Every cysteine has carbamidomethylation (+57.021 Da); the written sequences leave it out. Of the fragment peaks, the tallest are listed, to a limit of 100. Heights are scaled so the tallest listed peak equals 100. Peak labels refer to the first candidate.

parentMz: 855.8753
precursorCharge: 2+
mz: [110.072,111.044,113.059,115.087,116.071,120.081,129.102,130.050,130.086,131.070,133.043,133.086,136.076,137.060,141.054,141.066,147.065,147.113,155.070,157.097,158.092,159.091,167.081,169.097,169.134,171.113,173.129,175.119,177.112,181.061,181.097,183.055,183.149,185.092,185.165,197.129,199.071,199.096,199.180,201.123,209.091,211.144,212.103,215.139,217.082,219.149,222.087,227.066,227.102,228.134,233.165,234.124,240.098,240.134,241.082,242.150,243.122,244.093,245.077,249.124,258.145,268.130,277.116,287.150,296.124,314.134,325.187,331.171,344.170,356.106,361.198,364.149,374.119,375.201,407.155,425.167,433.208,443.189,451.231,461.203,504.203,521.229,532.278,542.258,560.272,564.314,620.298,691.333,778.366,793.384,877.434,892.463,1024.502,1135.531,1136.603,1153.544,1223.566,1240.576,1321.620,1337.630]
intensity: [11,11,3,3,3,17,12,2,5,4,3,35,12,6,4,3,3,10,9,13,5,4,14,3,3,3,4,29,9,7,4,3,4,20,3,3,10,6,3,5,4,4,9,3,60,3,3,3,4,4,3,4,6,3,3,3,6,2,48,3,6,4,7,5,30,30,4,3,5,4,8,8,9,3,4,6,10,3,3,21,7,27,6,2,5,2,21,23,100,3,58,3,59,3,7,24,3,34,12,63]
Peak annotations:
120.081,F immonium
133.043,C(cam) immonium
157.097,PS-CO internal
158.092,y1-NH3
159.091,W immonium
167.081,PS-H2O internal
171.113,AV internal
175.119,y1
185.092,PS internal
209.091,EP-H2O internal
217.082,a2
227.066,b2-H2O
227.102,EP internal
240.134,VSA-H2O internal
245.077,b2
249.124,EF-CO internal
258.145,VSA internal
277.116,EF internal
296.124,EPS-H2O internal
314.134,EPS internal
344.170,y2-NH3
356.106,b3-H2O
361.198,y2
364.149,SEF internal
374.119,b3
461.203,PSEF internal
504.203,y3-NH3
521.229,y3
560.272,PSEFV internal
620.298,y4
691.333,y5
778.366,y6
877.434,y7
1024.502,y8
1135.531,y9-H2O
1153.544,y9
1240.576,y10
1337.630,y11
Possible peptides:
#1 DEEPSEFVSAVCWR (0.99)
PTMs: only the fixed ones
Calculated monoisotopic mass: 1709.7355 Da
Error: +0.3 ppm
Stretches of unproven order: D1-E2

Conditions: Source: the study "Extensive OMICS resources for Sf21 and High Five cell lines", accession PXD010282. Species listed for the study: Spodoptera frugiperda and Trichoplusia ni. Conditions of this sample: strain: Sf21; material: cells; extract: tryptic peptides, high pH reversed-phase prefractionated; method: MaxQuant Andromeda peak list, HCD FTMS. The protease used was trypsin. Fragment peaks have been charge-reduced to 1+ wherever their charge could be determined.